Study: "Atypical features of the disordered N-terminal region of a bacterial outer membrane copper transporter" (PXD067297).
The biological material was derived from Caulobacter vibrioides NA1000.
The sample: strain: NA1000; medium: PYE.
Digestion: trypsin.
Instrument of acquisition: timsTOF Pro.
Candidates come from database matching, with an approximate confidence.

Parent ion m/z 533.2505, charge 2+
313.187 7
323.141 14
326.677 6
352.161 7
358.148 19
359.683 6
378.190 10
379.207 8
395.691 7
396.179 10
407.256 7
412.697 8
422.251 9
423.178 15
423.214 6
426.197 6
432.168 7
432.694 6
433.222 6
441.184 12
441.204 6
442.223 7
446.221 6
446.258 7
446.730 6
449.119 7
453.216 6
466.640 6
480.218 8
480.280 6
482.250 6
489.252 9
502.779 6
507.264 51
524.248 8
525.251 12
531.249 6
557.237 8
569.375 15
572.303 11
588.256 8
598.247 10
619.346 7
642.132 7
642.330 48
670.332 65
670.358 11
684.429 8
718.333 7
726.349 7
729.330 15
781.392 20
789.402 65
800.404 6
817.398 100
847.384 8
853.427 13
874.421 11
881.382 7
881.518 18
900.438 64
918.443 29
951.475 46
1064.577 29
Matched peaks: 817.398 (b7); 789.402 (a7); 670.332 (b6); 900.438 (b8-H2O); 507.264 (b5); 918.443 (b8); 358.148 (internal HGY); 441.184 (y7 2+); 396.179 (y3); 598.247 (y5-H2O); 489.252 (b5-H2O); 379.207 (internal LQH); 524.248 (prec-H2O 2+); 313.187 (b3); 881.382 (y7); 433.222 (b4-NH3)
Matches: {"ALQHGYFTE": "high, 98%"}
Mods: none
Theoretical neutral mass: 1064.4927 Da
Precursor error: -5.9 ppm
Neutral mass: 1064.486 Da
Specificity: one end was not made by the enzyme
Order not shown by the fragments: A1-L2, H4-G5